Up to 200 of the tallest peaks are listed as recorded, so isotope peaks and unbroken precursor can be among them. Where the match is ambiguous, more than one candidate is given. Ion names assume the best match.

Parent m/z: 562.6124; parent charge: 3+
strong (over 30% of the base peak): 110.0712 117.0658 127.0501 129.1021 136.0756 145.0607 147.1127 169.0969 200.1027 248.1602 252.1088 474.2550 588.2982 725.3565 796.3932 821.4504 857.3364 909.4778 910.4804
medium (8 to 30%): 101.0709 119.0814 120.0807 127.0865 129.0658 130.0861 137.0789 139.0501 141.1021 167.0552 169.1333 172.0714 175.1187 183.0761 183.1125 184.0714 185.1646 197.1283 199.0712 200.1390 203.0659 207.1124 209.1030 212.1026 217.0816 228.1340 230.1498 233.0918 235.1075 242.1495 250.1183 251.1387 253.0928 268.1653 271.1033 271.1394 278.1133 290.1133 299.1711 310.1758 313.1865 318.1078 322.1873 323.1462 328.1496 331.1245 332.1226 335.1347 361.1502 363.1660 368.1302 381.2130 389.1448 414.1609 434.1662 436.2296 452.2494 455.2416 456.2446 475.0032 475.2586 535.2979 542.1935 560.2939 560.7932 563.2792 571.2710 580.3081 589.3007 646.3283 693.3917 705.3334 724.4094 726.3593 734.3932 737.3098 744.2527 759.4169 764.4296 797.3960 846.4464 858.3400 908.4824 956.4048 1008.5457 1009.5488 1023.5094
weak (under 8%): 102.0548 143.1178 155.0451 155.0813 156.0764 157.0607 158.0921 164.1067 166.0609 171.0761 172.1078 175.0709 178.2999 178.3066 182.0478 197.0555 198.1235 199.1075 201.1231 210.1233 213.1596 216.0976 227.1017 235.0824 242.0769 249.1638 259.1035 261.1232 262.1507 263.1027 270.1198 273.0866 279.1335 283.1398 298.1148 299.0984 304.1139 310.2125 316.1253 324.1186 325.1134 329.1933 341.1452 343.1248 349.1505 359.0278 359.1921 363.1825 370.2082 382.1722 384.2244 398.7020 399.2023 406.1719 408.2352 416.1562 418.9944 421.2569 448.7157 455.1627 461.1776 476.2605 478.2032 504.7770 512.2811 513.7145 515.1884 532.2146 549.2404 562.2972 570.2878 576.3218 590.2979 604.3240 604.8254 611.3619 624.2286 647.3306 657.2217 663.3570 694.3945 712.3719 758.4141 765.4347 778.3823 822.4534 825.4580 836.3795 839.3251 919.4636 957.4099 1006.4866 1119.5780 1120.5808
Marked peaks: imm(Q) at 101.0709, imm(E) at 102.0548, imm(H) at 110.0712, a2 at 117.0658, b2-18 at 127.0501, y1-18 at 129.1021, y1-17 at 130.0861, imm(Y) at 136.0756, imm(Y) 13C at 137.0789, b2 at 145.0607, y1 at 147.1127, b3-18 at 184.0714, y2-18 at 230.1498, y2 at 248.1602, y2 13C at 249.1638, internal SGN at 259.1035, b4-18 at 298.1148, b4-17 at 299.0984, internal AQV at 299.1711, b4 at 316.1253, internal IAH at 322.1873, internal AHN at 323.1462, internal PET at 328.1496, internal GNY at 335.1347, internal NPE at 341.1452, internal NYA at 349.1505, y3-18 at 359.1921, internal YAQ at 363.1660, y6^2 at 363.1825, y7^2 at 398.7020, internal GNYA at 406.1719, internal VIAH at 421.2569, internal IAHN at 436.2296, y8^2 at 455.2416, y4-18 at 456.2446, b5-18 at 461.1776, y4 at 474.2550, y4 13C at 475.2586, y4 13C2 at 476.2605, internal HNPE at 478.2032, y9^2 at 504.7770, b6-18 at 532.2146, y10-17^2 at 560.2939, y10-17^2 13C at 560.7932, y5-18 at 570.2878, y5-17 at 571.2710, y5 at 588.2982, y5 13C at 589.3007, y11^2 at 604.3240, y11^2 13C at 604.8254, y6 at 725.3565, y6 13C at 726.3593, y7-18 at 778.3823, y7 at 796.3932, y7 13C at 797.3960, y8 at 909.4778, y8 13C at 910.4804, y9 at 1008.5457, y9 13C at 1009.5488, y10-17 at 1119.5780, y10-17 13C at 1120.5808
Best candidate: GSGNYAQVIAHNPETK (confidence 0.99)
Monoisotopic mass: 1684.8169 Da
Intensity explained: 44%
Order not shown by the fragments: G1-S2, G3-N4, A6-Q7, P13-E14

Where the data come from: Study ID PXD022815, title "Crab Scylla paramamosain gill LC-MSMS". The sample derives from Scylla paramamosain. Label-free proteomics of mud crab gills to study responses to low (5 ppt) and high (33 ppt) salinity compared with 25 ppt control, after 6 hours and 10 days of exposure. Three individuals per group were sampled. The peptides result from digestion with trypsin. Tandem mass spectra were obtained on Orbitrap Fusion Lumos by means of HCD fragmentation.